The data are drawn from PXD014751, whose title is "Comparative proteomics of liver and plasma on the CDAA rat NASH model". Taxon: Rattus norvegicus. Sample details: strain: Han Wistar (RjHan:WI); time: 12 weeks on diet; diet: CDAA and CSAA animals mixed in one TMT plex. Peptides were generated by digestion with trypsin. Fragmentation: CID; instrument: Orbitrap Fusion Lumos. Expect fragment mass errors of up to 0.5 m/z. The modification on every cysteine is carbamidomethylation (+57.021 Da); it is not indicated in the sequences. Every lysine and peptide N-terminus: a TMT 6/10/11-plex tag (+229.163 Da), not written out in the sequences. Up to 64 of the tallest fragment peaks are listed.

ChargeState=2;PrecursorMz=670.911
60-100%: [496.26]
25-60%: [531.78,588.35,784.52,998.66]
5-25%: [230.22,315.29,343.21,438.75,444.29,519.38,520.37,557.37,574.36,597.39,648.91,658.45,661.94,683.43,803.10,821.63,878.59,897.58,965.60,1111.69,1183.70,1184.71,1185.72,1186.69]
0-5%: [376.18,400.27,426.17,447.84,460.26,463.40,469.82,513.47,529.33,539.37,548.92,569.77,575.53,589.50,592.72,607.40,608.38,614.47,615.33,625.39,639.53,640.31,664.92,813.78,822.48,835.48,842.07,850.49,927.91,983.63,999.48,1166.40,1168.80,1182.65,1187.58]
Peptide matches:
#1 LTITYGSK - almost certain, 99%
Mods: only the fixed ones
Elemental formula: C56[13C]8H107N11[15N]2O17
Share of listed intensity explained: 35%
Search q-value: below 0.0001
From protein: Fatty acid-binding protein, liver (Fabp1, P02692)
Location: 50-57
Fragment ions:
- a1, 315.29
- b1, 343.21
- y1, 376.18
- b2, 444.29
- y2, 463.40
- y3, 520.37
- a3, 529.33
- b3-H2O, 539.37
- b3, 557.37
- b4, 658.45
- precursor-H2O++, 661.94
- y4, 683.43
- y5, 784.52
- b5, 821.63
- b5 isotope, 822.48
- b6, 878.59
- y6, 897.58
- b7, 965.60
- y7, 998.66
- y7 isotope, 999.48